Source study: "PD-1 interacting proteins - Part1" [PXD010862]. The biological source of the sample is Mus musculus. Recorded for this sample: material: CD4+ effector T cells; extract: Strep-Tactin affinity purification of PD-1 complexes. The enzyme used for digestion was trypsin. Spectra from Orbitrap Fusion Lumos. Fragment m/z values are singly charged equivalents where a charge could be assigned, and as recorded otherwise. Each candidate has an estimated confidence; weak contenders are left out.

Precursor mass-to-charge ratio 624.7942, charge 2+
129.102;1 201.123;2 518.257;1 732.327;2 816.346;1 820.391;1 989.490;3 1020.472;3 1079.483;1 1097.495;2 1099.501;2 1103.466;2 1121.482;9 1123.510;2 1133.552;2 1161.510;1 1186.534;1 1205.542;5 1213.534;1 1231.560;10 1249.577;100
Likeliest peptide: DLEAHIDTANK plus a sodium ion in place of a proton (+21.982 Da), site not determined [0.40]
Measured neutral mass: 1247.574 Da
Annotated peaks:
| m/z | ion |
|---|---|
| 820.391 | y7 |
| 1020.472 | y9 |
| 1133.552 | y10 |
| 816.346 | b7 |
| 129.102 | y1-18 |
| 201.123 | a2 |